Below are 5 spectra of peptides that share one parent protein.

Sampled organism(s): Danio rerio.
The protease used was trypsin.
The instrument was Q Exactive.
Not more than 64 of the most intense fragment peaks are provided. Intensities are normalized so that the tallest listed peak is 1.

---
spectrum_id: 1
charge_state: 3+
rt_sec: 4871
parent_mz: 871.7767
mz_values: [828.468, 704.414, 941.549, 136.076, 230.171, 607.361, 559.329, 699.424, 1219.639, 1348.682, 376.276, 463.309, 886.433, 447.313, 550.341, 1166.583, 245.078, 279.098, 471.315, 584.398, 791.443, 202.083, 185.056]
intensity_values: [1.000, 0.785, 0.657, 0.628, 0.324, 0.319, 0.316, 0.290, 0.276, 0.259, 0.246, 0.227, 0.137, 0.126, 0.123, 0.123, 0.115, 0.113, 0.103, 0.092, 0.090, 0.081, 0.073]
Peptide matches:
- [TMT6plex]-IQLDELYDEVSSSNSPGSSK[TMT6plex]	firm
Assigned peaks: 376.276: y1 +K[TMT6plex]; 463.309: y2 +S; 550.341: y3 +S; 607.361: y4 +G; 704.414: y5 +P; 791.443: y6 +S; 1166.583: y10; 471.315: b2 +[TMT6plex]-IQ; 584.398: b3 +L; 699.424: b4 +D; 828.468: b5 +E; 941.549: b6 +L; 1219.639: b8 +YD; 1348.682: b9 +E; 202.083: int. SN; 245.078: int. DE; 279.098: int. YD; 136.076: imm(Y); 230.171: intact tag

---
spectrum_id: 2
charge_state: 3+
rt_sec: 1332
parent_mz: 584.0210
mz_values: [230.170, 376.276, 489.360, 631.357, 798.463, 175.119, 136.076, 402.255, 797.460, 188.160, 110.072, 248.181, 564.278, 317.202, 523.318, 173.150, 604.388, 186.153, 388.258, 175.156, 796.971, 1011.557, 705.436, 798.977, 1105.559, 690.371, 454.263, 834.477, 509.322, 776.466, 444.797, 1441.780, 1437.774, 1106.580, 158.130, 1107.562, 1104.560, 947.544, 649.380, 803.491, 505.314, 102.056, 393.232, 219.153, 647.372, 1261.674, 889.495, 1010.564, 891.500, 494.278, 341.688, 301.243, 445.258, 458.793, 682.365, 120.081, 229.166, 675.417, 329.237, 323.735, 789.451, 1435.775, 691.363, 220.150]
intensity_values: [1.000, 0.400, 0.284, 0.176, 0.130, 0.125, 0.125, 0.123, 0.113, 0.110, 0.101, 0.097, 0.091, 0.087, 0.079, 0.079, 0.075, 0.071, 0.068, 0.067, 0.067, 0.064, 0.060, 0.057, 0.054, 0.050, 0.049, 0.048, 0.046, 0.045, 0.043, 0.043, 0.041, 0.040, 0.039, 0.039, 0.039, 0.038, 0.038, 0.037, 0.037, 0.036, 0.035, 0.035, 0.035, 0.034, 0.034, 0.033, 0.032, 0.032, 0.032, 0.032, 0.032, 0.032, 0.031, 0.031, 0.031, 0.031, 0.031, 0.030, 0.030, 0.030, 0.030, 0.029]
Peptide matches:
- [TMT6plex]-SK[TMT6plex]ELETDLK[TMT6plex]	firm
Assigned peaks: 376.276: y1 +K[TMT6plex]; 489.360: y2 +L; 604.388: y3 +D; 705.436: y4 +T; 834.477: y5 +E; 317.202: b1 +[TMT6plex]-S; 402.255: b3(2+) +K[TMT6plex]E; 458.793: b4(2+) +L; 523.318: b5(2+) +E; 631.357: b7(2+) +TD; 102.056: imm(E); 230.170: intact tag

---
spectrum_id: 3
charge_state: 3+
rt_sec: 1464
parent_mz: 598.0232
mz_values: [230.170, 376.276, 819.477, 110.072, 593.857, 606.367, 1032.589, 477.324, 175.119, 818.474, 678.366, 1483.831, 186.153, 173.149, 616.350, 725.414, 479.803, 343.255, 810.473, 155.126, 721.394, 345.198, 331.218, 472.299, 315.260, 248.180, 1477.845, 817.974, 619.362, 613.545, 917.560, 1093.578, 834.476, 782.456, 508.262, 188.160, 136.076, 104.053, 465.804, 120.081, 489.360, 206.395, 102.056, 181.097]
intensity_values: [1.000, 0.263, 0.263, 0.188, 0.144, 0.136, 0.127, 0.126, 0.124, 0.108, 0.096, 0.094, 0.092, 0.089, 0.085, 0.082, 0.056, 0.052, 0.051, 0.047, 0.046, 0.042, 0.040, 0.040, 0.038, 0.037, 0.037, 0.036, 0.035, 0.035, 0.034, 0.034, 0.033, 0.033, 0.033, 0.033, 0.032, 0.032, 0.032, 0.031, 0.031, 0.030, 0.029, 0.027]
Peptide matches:
- [TMT6plex]-IK[TMT6plex]EELDETK[TMT6plex]	firm
Assigned peaks: 376.276: y1 +K[TMT6plex]; 477.324: y2 +T; 606.367: y3 +E; 721.394: y4 +D; 834.476: y5 +L; 725.414: y8(2+) +K[TMT6plex]EE; 343.255: b1 +[TMT6plex]-I; 479.803: b4(2+) +K[TMT6plex]EE; 593.857: b6(2+) +LD; 315.260: a1; 616.350: int. K[TMT6plex]EE; 102.056: imm(E); 230.170: intact tag

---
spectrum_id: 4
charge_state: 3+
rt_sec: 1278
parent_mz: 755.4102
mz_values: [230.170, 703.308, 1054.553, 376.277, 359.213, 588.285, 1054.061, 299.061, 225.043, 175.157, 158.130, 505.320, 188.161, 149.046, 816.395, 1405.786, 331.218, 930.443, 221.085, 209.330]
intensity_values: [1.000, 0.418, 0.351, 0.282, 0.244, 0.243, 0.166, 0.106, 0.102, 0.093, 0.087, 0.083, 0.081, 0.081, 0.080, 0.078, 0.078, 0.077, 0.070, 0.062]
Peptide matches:
- [TMT6plex]-ENDDINTELK[TMT6plex]EEK[TMT6plex]	firm
Assigned peaks: 376.277: y1 +K[TMT6plex]; 505.320: y2 +E; 359.213: b1 +[TMT6plex]-E; 588.285: b3 +ND; 703.308: b4 +D; 816.395: b5 +I; 930.443: b6 +N; 331.218: a1; 230.170: intact tag

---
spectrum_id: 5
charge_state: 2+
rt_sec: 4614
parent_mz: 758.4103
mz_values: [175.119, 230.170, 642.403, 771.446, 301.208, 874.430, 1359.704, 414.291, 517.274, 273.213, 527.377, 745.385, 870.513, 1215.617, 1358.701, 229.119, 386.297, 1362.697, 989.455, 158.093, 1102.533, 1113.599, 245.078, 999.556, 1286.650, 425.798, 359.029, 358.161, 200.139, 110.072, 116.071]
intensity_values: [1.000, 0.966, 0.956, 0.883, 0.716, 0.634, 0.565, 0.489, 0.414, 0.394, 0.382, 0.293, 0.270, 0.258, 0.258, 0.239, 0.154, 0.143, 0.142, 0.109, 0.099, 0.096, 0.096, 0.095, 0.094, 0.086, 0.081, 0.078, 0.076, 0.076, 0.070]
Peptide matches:
- [TMT6plex]-ALIDEVENLDR	firm
Assigned peaks: 175.119: y1 +R; 517.274: y4 +NLD; 745.385: y6 +VE; 874.430: y7 +E; 989.455: y8 +D; 1102.533: y9 +I; 1215.617: y10 +L; 301.208: b1 +[TMT6plex]-A; 414.291: b2 +L; 527.377: b3 +I; 642.403: b4 +D; 771.446: b5 +E; 870.513: b6 +V; 999.556: b7 +E; 1113.599: b8 +N; 158.093: y1-NH3; 273.213: a1; 386.297: a2; 229.119: int. ID; 245.078: int. DE; 358.161: int. IDE; 230.170: intact tag

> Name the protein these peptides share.
Uncharacterized protein si:ch211-14a17.10 isoform X1 (si:ch211-14a17.10, A0AC58HQF3).

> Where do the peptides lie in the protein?
IQLDELYDEVSSSNSPGSSK (86-105), ALIDEVENLDR (728-738), SKELETDLK (1015-1023), ENDDINTELKEEK (1109-1121), IKEELDETK (1134-1142).

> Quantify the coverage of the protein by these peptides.
5% coverage, from 62 of 1344 residues.